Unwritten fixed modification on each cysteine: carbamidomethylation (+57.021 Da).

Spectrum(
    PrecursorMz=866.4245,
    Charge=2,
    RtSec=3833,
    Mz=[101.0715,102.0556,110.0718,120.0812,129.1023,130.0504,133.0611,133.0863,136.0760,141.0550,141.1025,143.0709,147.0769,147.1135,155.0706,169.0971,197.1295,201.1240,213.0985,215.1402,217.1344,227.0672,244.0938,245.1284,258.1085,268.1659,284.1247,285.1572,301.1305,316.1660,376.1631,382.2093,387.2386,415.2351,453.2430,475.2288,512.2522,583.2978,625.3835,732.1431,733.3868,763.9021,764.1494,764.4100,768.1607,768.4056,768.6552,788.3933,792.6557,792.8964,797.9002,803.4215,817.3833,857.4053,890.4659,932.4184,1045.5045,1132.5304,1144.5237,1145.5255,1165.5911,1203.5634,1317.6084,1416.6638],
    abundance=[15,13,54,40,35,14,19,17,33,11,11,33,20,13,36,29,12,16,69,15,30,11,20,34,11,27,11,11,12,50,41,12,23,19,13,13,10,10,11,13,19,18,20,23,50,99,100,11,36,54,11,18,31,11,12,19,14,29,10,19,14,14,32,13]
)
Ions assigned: y2 213.0985, immonium H 110.0718, y16^2 792.8964, b3 316.1660, y3 376.1631, immonium F 120.0812, b2 245.1284, immonium Y 136.0760, y13 1317.6084, y8 817.3833, a2 217.1344, y11 1132.5304, PA internal 169.0971, PAV internal 268.1659, a4 387.2386, y9 932.4184, b4 415.2351, SI internal 201.1240, y10 1045.5045, y12 1203.5634, y4 475.2288, y14 1416.6638, PAVNA internal 453.2430, YH internal 301.1305, PAVN internal 382.2093, AVN internal 285.1572, parent-H2O^2 857.4053, PA-CO internal 141.1025, b12 1144.5237, b5-NH3 512.2522
Peptide matches:
  FPAVNASIDGGDIVYHG 99%
PTMs: none
Formula: C78H114N20O25
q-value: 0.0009
Measured neutral mass: 1730.834 Da
Specificity: one end was not made by the enzyme

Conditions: The digestion used trypsin. Instrument and fragmentation method: Q Exactive, HCD.